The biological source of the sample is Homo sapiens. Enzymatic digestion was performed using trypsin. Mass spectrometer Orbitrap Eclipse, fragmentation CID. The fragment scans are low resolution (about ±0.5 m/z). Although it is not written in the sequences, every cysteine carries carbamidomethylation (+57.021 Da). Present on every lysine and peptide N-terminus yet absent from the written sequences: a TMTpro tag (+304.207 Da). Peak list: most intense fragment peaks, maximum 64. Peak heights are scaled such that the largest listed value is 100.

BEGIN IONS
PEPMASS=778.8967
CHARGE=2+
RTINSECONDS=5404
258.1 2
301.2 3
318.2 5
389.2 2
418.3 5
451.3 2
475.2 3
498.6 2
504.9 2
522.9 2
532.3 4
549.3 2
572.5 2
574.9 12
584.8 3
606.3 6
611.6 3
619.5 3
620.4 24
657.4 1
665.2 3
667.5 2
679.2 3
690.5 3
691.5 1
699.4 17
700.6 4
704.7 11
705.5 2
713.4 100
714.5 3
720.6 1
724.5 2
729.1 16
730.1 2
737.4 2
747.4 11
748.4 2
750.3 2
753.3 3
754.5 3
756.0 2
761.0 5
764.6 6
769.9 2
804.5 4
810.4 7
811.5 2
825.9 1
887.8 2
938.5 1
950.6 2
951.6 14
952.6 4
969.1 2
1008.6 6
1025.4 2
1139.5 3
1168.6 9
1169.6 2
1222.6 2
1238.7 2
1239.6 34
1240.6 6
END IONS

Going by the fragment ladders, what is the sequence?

Precursor (2+) at m/z 778.8967: neutral mass 1555.779 Da.

y ladder from the C-terminus, baseline water + proton = 19.018:
y2 318.2: +299.2 = a gap that may be L/I + W (this step gives no order)
y3 389.2: +71.0 = A
y4 549.3: +160.1 = C(+57.02)
y5 606.3: +57.0 = G
y6 753.3: +147.0 = F
y7 810.4: +57.1 = G
y9 1025.4: +215.0 = a gap that may be N + T, or Q + S (this step gives no order)
y10 1139.5: +114.1 = N
Gap from the last y ion to MH+: 417.3 = L/I with the terminal +304.21

b series, read from the N-terminus, beginning at a proton (1.007):
b1 418.3: +417.3 = L/I with the terminal +304.21
b2 532.3: +114.0 = N
b3 619.5: +87.2 = S
b4 747.4: +127.9 = Q
b5 804.5: +57.1 = G
b6 951.6: +147.1 = F
b7 1008.6: +57.0 = G
b8 1168.6: +160.0 = C(+57.02)
b9 1239.6: +71.0 = A
From: last b ion; to: whole peptide (MH+ - H2O); difference: 299.2 = a gap that may be L/I + W (this step gives no order)

Result: LNSQGFGCA<gap 299.2>, incomplete where a mass is shown. L stands for leucine or isoleucine, which have the same mass.

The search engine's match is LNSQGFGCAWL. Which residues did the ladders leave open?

The gap of 299.2 is WL, calculated 299.163.
Its calculated mass is 1555.778 Da, and the precursor gives 1555.779.

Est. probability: 99%
Assigned peaks:
- y2-NH3, 301.2
- y2, 318.2
- y3, 389.2
- b1, 418.3
- b2, 532.3
- y4, 549.3
- y5, 606.3
- b3, 619.5
- b4, 747.4
- b4+i, 748.4
- y6, 753.3
- precursor-H2O²⁺, 769.9
- b5, 804.5
- y7, 810.4
- y7+i, 811.5
- b6, 951.6
- b6+i, 952.6
- b7, 1008.6
- y9, 1025.4
- y10, 1139.5
- b8, 1168.6
- b8+i, 1169.6
- b9, 1239.6
- b9+i, 1240.6